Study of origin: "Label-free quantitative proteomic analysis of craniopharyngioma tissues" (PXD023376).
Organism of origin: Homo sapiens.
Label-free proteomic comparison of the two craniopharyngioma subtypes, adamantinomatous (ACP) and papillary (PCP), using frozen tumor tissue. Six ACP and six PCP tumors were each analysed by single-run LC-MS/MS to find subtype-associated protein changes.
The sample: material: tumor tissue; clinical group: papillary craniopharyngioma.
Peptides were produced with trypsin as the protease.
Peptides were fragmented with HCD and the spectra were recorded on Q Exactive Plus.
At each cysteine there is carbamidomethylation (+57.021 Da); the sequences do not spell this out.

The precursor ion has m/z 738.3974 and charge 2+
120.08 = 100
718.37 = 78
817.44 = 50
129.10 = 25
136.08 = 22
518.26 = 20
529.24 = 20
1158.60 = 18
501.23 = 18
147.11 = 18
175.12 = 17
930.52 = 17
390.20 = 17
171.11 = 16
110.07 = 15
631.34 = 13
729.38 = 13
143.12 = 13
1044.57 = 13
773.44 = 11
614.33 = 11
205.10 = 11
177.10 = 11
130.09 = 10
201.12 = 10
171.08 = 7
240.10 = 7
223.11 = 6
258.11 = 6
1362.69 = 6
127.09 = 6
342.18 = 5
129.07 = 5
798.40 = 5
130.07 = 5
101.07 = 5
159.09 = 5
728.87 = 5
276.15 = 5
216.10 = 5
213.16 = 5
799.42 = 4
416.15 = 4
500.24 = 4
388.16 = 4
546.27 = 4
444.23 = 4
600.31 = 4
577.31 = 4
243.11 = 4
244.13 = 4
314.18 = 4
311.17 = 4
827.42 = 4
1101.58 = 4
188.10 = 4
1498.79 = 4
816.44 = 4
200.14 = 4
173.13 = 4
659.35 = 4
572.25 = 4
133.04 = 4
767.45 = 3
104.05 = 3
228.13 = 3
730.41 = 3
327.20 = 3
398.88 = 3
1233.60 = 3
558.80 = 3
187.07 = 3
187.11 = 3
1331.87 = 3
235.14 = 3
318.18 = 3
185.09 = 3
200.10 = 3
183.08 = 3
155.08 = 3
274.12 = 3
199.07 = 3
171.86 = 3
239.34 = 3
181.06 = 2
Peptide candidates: {"IGFGGNLVSIQNEK": "99%"}
Precursor mass error: +1.5 ppm
Share of listed intensity explained: 69%
Protein's organism: Homo sapiens
Precursor neutral mass: 1474.780 Da
What each peak is:
101.07: Q immonium
120.08: F immonium
129.10: y1-H2O
130.09: y1-NH3
143.12: a2
147.11: y1
171.11: b2
173.13: int. SI-CO
177.10: int. GF-CO
187.11: int. VS
200.14: int. NL-CO
201.12: int. SI
205.10: int. GF
213.16: int. LV
228.13: int. NL
243.11: int. QN
276.15: y2
318.18: b3
327.20: int. NLV
342.18: int. GGNL
390.20: y3
500.24: y4-H2O
501.23: y4-NH3
518.26: y4
529.24: b6-NH3
546.27: b6
631.34: y5
659.35: b7
718.37: y6
729.38: p-H2O++
799.42: y7-H2O
817.44: y7
930.52: y8
1044.57: y9
1101.58: y10
1158.60: y11
1362.69: y13